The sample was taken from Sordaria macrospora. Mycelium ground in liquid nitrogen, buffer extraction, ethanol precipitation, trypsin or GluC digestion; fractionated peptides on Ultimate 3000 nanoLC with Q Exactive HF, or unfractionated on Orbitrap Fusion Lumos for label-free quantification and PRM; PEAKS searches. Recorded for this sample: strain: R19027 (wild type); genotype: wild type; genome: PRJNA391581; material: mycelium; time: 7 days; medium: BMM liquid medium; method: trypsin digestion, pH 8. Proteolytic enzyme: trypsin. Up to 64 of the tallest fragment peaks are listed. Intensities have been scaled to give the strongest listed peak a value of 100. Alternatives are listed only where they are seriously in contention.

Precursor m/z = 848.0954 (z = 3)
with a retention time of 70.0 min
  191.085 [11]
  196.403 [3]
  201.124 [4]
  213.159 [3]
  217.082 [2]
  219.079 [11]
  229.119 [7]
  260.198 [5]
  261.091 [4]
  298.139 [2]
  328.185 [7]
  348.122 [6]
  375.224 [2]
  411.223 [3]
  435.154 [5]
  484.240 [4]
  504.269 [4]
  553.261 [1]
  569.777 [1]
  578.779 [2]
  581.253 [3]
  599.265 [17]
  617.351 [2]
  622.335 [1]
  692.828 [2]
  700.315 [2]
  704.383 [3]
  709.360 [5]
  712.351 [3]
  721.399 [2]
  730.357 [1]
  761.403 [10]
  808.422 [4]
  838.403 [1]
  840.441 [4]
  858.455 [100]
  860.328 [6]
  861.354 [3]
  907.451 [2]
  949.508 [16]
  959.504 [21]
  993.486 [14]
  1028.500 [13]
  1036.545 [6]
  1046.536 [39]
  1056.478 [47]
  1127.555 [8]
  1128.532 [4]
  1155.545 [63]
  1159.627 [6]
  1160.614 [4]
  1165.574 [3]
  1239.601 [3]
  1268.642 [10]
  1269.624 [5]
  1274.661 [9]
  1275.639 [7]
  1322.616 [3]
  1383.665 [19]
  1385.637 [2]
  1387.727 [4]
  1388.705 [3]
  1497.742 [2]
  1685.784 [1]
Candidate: SMESPGRDPVVIDLSTPGSLEDLK (confidence 99%)
Mods: none | Molecular formula: C108H180N28O40S | Monoisotopic mass: 2541.2632 Da | Precursor error: +0.4 ppm | Intensity explained: 74% | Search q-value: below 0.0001 | Protein match: Rho GDP-dissociation inhibitor (SMACR_04679, A0A8S8ZS16) | Observed mass: 2541.264 Da | Termini: one end was not made by the enzyme | Stretches of unproven order: S1-M2, P5-V10, I12-D13, L23-K24
Labelled peaks:
  191.085 [11] = a2
  196.403 [3] = unknown
  201.124 [4] = internal LS
  213.159 [3] = internal VI
  217.082 [2] = internal ES
  219.079 [11] = b2
  229.119 [7] = internal ID
  260.198 [5] = y2
  261.091 [4] = internal ME
  298.139 [2] = unknown
  328.185 [7] = internal VID
  348.122 [6] = b3
  375.224 [2] = y3
  411.223 [3] = internal DPVV
  435.154 [5] = b4
  484.240 [4] = internal PGSLE
  504.269 [4] = y4
  553.261 [1] = unknown
  569.777 [1] = unknown
  578.779 [2] = unknown
  581.253 [3] = unknown
  599.265 [17] = internal PGSLED
  617.351 [2] = y5
  622.335 [1] = internal PGRDPV
  692.828 [2] = unknown
  700.315 [2] = unknown
  704.383 [3] = y6
  709.360 [5] = unknown
  712.351 [3] = unknown
  721.399 [2] = unknown
  730.357 [1] = unknown
  761.403 [10] = y7
  808.422 [4] = unknown
  838.403 [1] = unknown
  840.441 [4] = y8-H2O
  858.455 [100] = y8
  860.328 [6] = unknown
  861.354 [3] = unknown
  907.451 [2] = unknown
  949.508 [16] = unknown
  959.504 [21] = y9
  993.486 [14] = unknown
  1028.500 [13] = unknown
  1036.545 [6] = unknown
  1046.536 [39] = y10
  1056.478 [47] = b10
  1127.555 [8] = a11
  1128.532 [4] = unknown
  1155.545 [63] = b11
  1159.627 [6] = y11
  1160.614 [4] = unknown
  1165.574 [3] = unknown
  1239.601 [3] = unknown
  1268.642 [10] = unknown
  1269.624 [5] = unknown
  1274.661 [9] = unknown
  1275.639 [7] = unknown
  1322.616 [3] = unknown
  1383.665 [19] = b13
  1385.637 [2] = unknown
  1387.727 [4] = y13
  1388.705 [3] = unknown
  1497.742 [2] = unknown
  1685.784 [1] = unknown